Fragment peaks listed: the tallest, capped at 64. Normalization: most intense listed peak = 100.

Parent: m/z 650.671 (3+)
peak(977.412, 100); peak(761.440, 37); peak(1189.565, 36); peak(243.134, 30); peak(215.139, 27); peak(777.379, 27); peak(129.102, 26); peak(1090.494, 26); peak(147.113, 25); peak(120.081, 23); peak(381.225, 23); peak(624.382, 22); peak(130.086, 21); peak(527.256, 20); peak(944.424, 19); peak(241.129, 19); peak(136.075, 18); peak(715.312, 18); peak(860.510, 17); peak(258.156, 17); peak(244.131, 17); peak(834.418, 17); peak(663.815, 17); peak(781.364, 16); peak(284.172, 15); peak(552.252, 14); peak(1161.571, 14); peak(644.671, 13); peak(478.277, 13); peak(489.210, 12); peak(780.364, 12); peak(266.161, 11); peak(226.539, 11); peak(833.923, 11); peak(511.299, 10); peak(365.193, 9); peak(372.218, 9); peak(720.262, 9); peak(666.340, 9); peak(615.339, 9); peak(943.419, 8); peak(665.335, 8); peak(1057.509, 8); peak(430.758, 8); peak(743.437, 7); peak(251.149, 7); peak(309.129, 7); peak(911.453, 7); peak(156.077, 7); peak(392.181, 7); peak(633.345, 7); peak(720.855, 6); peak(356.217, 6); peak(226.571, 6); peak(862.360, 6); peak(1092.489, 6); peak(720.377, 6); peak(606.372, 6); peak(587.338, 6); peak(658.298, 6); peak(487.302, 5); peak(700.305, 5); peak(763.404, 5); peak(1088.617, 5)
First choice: TRPGDMGFDIVHLNLHK, firm
Theoretical neutral mass: 1948.9942 Da; Matched intensity: 66%; Backbone bonds with an ion: 13 of 16; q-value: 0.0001; From protein: Probable glycine dehydrogenase (decarboxylating) subunit 2 (gcvPB, H9UCE6); Species: Fervidobacterium pennivorans; Residues the ladder does not order: T1-R2, P3-D5
Fragment ions:
| m/z | ion |
|---|---|
| 120.081 | Imm-F |
| 129.102 | y1-H2O |
| 130.086 | y1-NH3 |
| 147.113 | y1 |
| 241.129 | b2-NH3 |
| 251.149 | int. HL |
| 258.156 | b2 |
| 266.161 | y2-H2O |
| 284.172 | y2 |
| 365.193 | int. HLN |
| 381.225 | y6^2 |
| 430.758 | y7^2 |
| 478.277 | int. HLNL |
| 487.302 | y8^2 |
| 489.210 | b9^2 |
| 511.299 | y4 |
| 527.256 | b5 |
| 624.382 | y5 |
| 644.671 | precursor-H2O^3 |
| 658.298 | b6 |
| 663.815 | b12^2 |
| 715.312 | b7 |
| 761.440 | y6 |
| 777.379 | b14^2 |
| 833.923 | b15^2 |
| 834.418 | b15^2 13C |
| 860.510 | y7 |
| 977.412 | b9 |
| 1088.617 | y9 |
| 1090.494 | b10 |
| 1161.571 | a11 |
| 1189.565 | b11 |

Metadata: The sample is from Fervidobacterium pennivorans DSM 9078. The sample: strain: DSM 9078; genome: CP003260. The digestion used trypsin. Mass spectrometer: Orbitrap Exploris 480.